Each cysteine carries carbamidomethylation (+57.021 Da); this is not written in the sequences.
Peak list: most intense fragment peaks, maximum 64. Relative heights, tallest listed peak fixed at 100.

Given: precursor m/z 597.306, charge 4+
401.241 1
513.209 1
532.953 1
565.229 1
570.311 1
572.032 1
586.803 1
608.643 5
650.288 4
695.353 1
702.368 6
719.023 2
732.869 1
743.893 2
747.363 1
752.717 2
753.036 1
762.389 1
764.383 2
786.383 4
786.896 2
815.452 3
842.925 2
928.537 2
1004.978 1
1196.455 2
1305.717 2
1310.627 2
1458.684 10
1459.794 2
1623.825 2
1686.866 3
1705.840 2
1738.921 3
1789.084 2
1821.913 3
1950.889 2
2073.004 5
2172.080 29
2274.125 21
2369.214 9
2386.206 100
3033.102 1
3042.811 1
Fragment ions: y5 = 650.288, y11 = 1458.684, y12(2+) = 786.383, y13(2+) = 842.925, y14 = 1821.913, y16 = 2073.004, y17 = 2172.080, b6 = 702.368, b7 = 815.452, b8 = 928.537, b12(2+) = 743.893, b13 = 1623.825, b18(3+) = 747.363, b11-H2O = 1305.717, prec = 2386.206
Leading candidate: LTVNHHLLFTFYHISCQQK - confident
Protein's organism: Mus musculus
Precursor neutral mass: 2385.195 Da

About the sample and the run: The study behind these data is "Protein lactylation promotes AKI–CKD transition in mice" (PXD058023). The sample analysed here came from Mus musculus. Experimental condition: material: kidney. The digesting enzyme was trypsin. Instrument of acquisition: timsTOF Pro. Note that fragments of known charge are reported as if singly charged.